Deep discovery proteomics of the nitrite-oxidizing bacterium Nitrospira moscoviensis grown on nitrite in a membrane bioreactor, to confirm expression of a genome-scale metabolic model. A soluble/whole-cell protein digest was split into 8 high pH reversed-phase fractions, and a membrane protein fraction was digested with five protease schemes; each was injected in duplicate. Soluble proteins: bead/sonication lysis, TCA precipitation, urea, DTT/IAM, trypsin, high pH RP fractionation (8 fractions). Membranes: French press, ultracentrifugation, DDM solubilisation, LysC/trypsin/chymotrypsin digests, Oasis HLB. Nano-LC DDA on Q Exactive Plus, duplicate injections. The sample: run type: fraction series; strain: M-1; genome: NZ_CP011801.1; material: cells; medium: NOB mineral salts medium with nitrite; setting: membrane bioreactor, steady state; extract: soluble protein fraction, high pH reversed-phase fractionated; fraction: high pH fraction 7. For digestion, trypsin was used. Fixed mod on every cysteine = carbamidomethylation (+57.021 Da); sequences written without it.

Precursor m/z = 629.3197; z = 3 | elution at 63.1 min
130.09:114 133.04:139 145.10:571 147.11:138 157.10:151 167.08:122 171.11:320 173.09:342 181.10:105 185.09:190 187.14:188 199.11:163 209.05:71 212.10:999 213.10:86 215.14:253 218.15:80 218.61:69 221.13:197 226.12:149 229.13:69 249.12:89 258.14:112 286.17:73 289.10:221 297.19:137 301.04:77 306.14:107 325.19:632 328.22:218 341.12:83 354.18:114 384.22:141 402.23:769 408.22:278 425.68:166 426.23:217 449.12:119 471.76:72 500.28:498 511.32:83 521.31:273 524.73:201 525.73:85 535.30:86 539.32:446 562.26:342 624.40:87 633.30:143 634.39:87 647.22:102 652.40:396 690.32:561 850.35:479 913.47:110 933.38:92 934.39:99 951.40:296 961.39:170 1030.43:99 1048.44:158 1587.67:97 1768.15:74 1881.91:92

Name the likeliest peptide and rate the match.
PNITLLVSPTCGACPSAK
Est. probability: 0.99

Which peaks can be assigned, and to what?
147.11 → y1
218.15 → y2
402.23 → y4
562.26 → y5
633.30 → y6
690.32 → y7
850.35 → y8
425.68 → y8 2+
951.40 → y9
1048.44 → y10
524.73 → y10 2+
212.10 → b2
325.19 → b3
426.23 → b4
539.32 → b5
652.40 → b6
130.09 → y1-NH3
384.22 → y4-H2O
933.38 → y9-H2O
934.39 → y9-NH3
1030.43 → y10-H2O
408.22 → b4-H2O
521.31 → b5-H2O
634.39 → b6-H2O
297.19 → a3
511.32 → a5
624.40 → a6
157.10 → int SP-CO
167.08 → int SP-H2O
171.11 → int PT-CO
181.10 → int PT-H2O
185.09 → int SP
187.14 → int IT-CO
199.11 → int PT
215.14 → int IT
289.10 → int CGA
328.22 → int ITL
449.12 → int CGAC
647.22 → int PTCGAC
133.04 → immonium C(cam)

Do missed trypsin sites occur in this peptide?
It has none.

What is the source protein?
Putative Thioredoxin (NITMOv2_2266, A0A0K2GDI8), residues 2 to 19.

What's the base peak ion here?
m/z 212.10 is labelled b2, which refers to the first 2 residues (PN), charge 1+.

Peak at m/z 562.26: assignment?
The peak at m/z 562.26 belongs to y5, i.e. the last 5 residues (CPSAK), charge 1+.